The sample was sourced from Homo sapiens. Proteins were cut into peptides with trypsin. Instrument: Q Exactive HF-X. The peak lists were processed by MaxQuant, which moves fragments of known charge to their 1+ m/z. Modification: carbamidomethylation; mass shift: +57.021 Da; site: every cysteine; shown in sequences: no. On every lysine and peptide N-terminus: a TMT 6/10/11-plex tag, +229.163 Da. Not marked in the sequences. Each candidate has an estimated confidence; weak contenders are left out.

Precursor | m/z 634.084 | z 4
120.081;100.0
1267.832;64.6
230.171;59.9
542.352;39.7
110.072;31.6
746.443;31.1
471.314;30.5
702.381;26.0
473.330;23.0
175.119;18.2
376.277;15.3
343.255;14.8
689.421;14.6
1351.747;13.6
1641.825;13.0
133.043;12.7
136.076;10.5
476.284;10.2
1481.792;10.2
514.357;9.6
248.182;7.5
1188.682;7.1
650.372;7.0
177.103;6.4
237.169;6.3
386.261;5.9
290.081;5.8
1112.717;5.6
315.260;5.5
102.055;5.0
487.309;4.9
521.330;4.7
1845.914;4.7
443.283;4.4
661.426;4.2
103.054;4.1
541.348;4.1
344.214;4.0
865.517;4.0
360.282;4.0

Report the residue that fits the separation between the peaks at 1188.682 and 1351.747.
The gap amounts to 163.065; the matching residue is tyrosine (Y) at residue mass 163.063.

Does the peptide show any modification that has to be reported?
The answer is no.

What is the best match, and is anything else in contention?
LQAFGFCEYKEPESTLR
Assignment confidence: confident, 99%

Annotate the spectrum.
F immonium (120.08); cleaved tag (230.17); b3 (542.35); b5 (746.44); b2 (471.31); y6 (702.38); y1 (175.12); b1 (343.26); b4 (689.42); y9 (1351.75); C(cam) immonium (133.04); Y immonium (136.08); y4 (476.28); a3 (514.36); y8 (1188.68); int(EYK) (650.37); int(CE) (290.08); a1 (315.26); E immonium (102.06); int(KE) (487.31); int(YK) (521.33); a4 (661.43)

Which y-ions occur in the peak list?
y1, y4, y6, y8 and y9.

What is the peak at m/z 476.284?
The annotation at m/z 476.284 is y4, which stands for the last 4 residues (STLR), charge 1+.